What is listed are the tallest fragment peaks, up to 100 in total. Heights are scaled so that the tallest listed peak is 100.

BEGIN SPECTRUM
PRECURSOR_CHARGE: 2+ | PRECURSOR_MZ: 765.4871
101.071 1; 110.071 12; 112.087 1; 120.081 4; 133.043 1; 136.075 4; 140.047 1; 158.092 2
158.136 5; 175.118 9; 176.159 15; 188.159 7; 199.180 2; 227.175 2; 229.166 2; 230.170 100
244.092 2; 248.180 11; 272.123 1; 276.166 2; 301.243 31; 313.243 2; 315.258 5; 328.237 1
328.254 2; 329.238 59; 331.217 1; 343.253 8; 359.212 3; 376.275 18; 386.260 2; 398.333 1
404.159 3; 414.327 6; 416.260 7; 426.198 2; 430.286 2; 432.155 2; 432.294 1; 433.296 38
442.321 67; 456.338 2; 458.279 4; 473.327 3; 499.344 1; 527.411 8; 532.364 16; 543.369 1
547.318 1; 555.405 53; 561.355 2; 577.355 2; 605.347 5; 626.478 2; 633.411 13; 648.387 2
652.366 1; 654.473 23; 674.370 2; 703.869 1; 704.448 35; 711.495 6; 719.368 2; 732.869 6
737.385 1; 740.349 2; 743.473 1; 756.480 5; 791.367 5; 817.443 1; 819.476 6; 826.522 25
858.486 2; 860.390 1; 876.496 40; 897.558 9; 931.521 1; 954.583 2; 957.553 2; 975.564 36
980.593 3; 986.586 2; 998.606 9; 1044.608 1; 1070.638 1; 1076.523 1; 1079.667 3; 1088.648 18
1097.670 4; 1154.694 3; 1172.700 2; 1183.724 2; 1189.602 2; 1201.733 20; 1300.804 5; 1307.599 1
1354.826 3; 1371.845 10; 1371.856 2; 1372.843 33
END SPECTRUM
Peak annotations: LI-CO internal 199.180, LI internal 227.175, whole tag 230.170, GDA internal 244.092, VGD internal 272.123, a1 301.243, b1 329.238, y1 376.275, a2 414.327, y2 433.296, b2 442.321, a3 527.411, y3 532.364, b3 555.405, a4 626.478, y4 633.411, b4 654.473, y5 704.448, b5 711.495, p-H2O^2 756.480, y6 819.476, b6 826.522, y7-H2O 858.486, y7 876.496, b7 897.558, y8-H2O 957.553, y8 975.564, b8-H2O 980.593, b8 998.606, y9-H2O 1070.638, b9-H2O 1079.667, y9 1088.648, b9 1097.670, b10 1154.694, y10-H2O 1183.724, y10 1201.733
What it could be:
* [TMT6plex]-VLIVGDATVGK[TMT6plex] 0.99
Elemental formula: C64[13C]8H126N14[15N]2O19; Calculated mass: 1528.9594 Da; Intensity explained: 74%; Cleavages seen: 10 of 10; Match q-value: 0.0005

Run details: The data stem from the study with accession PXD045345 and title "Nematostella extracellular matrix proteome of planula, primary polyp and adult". Organism(s): Nematostella vectensis. Recorded for this sample: material: decellularized mesoglea (extracellular matrix). Digestion: trypsin. Instrument used: Q Exactive.